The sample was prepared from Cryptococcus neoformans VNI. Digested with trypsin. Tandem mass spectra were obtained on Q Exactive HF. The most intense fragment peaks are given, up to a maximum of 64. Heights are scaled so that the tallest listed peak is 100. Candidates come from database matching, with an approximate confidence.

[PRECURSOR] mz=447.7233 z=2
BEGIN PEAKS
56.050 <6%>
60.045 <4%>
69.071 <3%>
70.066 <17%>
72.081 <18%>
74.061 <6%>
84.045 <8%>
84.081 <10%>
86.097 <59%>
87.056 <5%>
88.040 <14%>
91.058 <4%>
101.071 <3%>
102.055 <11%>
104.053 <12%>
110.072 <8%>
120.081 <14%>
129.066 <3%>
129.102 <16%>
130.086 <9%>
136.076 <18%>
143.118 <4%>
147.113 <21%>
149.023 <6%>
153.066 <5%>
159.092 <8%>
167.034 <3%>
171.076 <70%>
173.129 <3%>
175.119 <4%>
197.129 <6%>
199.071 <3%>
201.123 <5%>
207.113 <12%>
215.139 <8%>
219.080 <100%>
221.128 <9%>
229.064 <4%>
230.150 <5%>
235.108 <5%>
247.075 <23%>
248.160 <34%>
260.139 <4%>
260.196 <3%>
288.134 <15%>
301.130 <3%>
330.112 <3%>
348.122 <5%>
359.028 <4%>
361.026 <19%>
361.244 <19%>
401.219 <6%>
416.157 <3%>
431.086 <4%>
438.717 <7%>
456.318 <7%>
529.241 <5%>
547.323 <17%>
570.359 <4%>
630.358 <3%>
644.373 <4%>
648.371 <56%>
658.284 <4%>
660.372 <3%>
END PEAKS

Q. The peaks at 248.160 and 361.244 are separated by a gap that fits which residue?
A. Gap of 113.084 observed, consistent with residue mass 113.084 for leucine or isoleucine (L/I).

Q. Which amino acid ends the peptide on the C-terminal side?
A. Lysine, written K.

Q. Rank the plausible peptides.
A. DMTWITK (confidence 99%)

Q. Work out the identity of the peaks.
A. Imm-T at 74.061; Imm-K-NH3 at 84.081; Imm-L/I at 86.097; a1 at 88.040; Imm-M at 104.053; y1-H2O at 129.102; y1-NH3 at 130.086; y1 at 147.113; Imm-W at 159.092; internal IT-H2O at 197.129; internal IT at 215.139; a2 at 219.080; b2-H2O at 229.064; y2-H2O at 230.150; b2 at 247.075; y2 at 248.160; internal TW-CO at 260.139; internal TW at 288.134; b3-H2O at 330.112; b3 at 348.122; y3 at 361.244; internal TWI at 401.219; precursor-H2O^2 at 438.717; y4 at 547.323; y5-H2O at 630.358; y5 at 648.371

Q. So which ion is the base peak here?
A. At m/z 219.080 the ion is a2, which denotes the first 2 residues (DM), charge 1+, minus CO.

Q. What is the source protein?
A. homocitrate synthase (CNAG_00992, J9VTV3), residues 175 to 181.